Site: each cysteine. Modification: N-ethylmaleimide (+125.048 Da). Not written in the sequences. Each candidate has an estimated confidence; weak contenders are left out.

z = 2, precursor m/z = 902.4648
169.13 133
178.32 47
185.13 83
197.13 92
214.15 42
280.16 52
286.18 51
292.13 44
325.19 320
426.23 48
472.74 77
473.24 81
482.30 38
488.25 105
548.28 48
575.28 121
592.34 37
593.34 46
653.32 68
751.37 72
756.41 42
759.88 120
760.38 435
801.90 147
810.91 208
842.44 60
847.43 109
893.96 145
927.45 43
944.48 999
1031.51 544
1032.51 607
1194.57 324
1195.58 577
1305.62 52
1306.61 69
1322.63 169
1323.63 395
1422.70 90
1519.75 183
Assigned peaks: 169.13 is int. PV-28, 185.13 is b2, 197.13 is int. PV, 286.18 is b3, 292.13 is int. QY, 325.19 is int. PVQ, 426.23 is int. TPVQ, 472.74 is y9(2+), 473.24 is y9(2+) iso1, 482.30 is b5, 488.25 is int. PVQY, 575.28 is int. PVQYS, 592.34 is b6-18, 751.37 is y14-17(2+), 759.88 is y14(2+), 842.44 is b8-18, 847.43 is y8, 927.45 is y9-17, 944.48 is y9, 1031.51 is y10, 1032.51 is y10 iso1, 1194.57 is y11, 1322.63 is y12
Peptide call: LATPVQYSPPTTTNSAR
Chance of being right: 99%
Could also be: none found
Chemical formula: C78H126N22O27
Calculated mass: 1802.9163 Da
Bonds covered: 7 of 16
Observed mass: 1802.915 Da
Order taken from the database: L1-A2, P4-V5, P10-R17

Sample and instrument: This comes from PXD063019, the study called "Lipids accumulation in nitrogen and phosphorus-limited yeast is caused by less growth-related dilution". Species in the dataset: Yarrowia lipolytica and Rhodotorula toruloides. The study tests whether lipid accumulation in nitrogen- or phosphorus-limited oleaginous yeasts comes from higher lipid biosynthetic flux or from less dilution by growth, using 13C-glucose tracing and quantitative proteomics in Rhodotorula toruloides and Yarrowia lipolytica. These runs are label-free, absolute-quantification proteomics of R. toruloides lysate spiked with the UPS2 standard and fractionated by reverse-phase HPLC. Recorded for this sample: strain: IFO0880; material: cells; method: label-free data-dependent acquisition, Orbitrap Fusion Lumos. Enzyme: trypsin. Fragmentation | HCD.